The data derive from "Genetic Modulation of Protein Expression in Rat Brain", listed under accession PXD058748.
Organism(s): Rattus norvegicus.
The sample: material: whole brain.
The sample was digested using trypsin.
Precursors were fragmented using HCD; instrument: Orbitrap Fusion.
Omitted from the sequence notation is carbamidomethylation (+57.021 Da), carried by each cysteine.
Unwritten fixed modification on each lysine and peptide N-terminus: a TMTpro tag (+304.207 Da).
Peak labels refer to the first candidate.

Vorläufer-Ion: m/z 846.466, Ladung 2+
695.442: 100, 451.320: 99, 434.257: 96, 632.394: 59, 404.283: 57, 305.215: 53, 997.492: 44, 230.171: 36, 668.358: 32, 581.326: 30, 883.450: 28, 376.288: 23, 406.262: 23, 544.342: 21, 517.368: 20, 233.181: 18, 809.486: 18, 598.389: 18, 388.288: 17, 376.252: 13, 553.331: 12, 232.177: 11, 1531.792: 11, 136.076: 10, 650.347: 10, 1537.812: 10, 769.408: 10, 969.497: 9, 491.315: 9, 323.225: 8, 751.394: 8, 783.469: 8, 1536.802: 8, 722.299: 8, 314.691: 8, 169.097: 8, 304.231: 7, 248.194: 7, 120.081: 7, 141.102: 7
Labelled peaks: y1 +K (451.320); y2 +F (598.389); y3 +P (695.442); y4 +N (809.486); b1 +E (434.257); b2 +F (581.326); b3 +S (668.358); b4 +T (769.408); b5 +N (883.450); b6 +N (997.492); b3-H2O (650.347); b4-H2O (751.394); a1 (406.262); a2 (553.331); a6 (969.497); immonium F (120.081); intact tag (305.215)
Potential peptides: {"EFSTNNPFK": 0.99}
Intensity explained: 61%
Bonds covered: 8 of 8
Species: Rattus norvegicus